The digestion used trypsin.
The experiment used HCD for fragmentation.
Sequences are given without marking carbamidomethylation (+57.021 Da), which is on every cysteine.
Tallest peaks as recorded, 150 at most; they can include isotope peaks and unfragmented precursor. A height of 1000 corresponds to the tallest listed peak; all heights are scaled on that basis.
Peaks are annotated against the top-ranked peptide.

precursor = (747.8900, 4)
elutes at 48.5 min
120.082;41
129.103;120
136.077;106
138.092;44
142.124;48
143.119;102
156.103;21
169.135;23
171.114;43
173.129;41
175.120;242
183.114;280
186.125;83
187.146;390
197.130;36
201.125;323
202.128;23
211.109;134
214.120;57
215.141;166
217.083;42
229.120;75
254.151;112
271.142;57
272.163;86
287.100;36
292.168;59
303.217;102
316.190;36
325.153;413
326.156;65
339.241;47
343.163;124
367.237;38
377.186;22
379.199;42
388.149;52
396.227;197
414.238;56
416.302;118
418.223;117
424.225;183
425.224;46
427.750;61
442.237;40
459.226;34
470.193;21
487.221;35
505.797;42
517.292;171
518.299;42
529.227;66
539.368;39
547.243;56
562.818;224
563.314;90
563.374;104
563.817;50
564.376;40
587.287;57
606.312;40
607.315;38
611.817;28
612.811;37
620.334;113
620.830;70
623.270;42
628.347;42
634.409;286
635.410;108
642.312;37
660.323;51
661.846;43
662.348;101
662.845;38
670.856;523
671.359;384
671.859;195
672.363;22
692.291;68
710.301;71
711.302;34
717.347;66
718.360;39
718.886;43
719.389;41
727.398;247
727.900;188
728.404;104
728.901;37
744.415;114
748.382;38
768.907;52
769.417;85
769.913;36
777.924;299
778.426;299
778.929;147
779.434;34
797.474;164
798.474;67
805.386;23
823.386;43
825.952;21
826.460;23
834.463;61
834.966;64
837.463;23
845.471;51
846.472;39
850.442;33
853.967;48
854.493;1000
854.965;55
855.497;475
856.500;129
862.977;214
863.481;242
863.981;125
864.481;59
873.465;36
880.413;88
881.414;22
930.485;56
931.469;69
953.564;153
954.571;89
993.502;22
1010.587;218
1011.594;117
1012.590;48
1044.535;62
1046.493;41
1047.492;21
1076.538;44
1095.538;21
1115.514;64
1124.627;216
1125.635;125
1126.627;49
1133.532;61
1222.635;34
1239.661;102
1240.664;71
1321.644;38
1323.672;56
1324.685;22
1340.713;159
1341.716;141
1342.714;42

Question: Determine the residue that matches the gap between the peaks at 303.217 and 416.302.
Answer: That is a gap of 113.085, so it matches leucine or isoleucine (L/I) (residue mass 113.084).

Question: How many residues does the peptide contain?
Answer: 27 residues long.

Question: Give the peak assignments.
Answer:
120.082 → F immonium
136.077 → Y immonium
143.119 → int. LG-CO
171.114 → int. LG
175.120 → y(1)
186.125 → int. VN-CO
187.146 → int. LT-CO
197.130 → int. LT-H2O
201.125 → a(2)
202.128 → a(2) iso1
211.109 → b(2)-H2O
214.120 → int. VN
215.141 → int. LT
217.083 → int. SE
229.120 → b(2)
254.151 → int. GLT-H2O
271.142 → int. NGV
272.163 → int. GLT
287.100 → int. DNG
292.168 → int. YK
303.217 → y(2)
316.190 → int. TIT
325.153 → b(3)-H2O
326.156 → b(3)-H2O iso1
343.163 → b(3)
377.186 → int. NVY
379.199 → int. YKS
388.149 → int. TDNG
414.238 → a(4)
416.302 → y(3)
424.225 → b(4)-H2O
427.750 → y(7)++
442.237 → b(4)
505.797 → y(9)++
562.818 → y(10)++
563.374 → y(4)
564.376 → y(4) iso1
587.287 → b(5)-H2O
611.817 → y(11)-NH3++
620.334 → y(11)++
620.830 → y(11)++ iso1
634.409 → y(5)
635.410 → y(5) iso1
661.846 → y(12)-H2O++
662.348 → y(12)-NH3++
662.845 → y(12)-NH3++ iso1
670.856 → y(12)++
671.359 → y(12)++ iso1
671.859 → y(12)++ iso2
672.363 → y(12)++ iso3
718.886 → y(13)-NH3++
719.389 → y(13)-NH3++ iso1
727.398 → y(13)++
727.900 → y(13)++ iso1
728.404 → y(13)++ iso2
728.901 → y(13)++ iso3
769.417 → y(14)-NH3++
769.913 → y(14)-NH3++ iso1
777.924 → y(14)++
778.426 → y(14)++ iso1
778.929 → y(14)++ iso2
779.434 → y(14)++ iso3
797.474 → y(6)
798.474 → y(6) iso1
825.952 → y(15)-NH3++
826.460 → y(15)-NH3++ iso1
834.463 → y(15)++
834.966 → y(15)++ iso1
837.463 → y(7)-NH3
853.967 → y(16)-H2O++
854.493 → y(7)
855.497 → y(7) iso1
856.500 → y(7) iso2
862.977 → y(16)++
863.481 → y(16)++ iso1
863.981 → y(16)++ iso2
864.481 → y(16)++ iso3
931.469 → b(8)-H2O
953.564 → y(8)
954.571 → y(8) iso1
1010.587 → y(9)
1011.594 → y(9) iso1
1012.590 → y(9) iso2
1046.493 → b(9)-H2O
1047.492 → b(9)-H2O iso1
1124.627 → y(10)
1125.635 → y(10) iso1
1222.635 → y(11)-NH3
1239.661 → y(11)
1240.664 → y(11) iso1
1321.644 → b(12)
1323.672 → y(12)-NH3
1324.685 → y(12)-NH3 iso1
1340.713 → y(12)
1341.716 → y(12) iso1
1342.714 → y(12) iso2

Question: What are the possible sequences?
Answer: EVNVYKSEDSLGLTITDNGVGYAFIKR [high]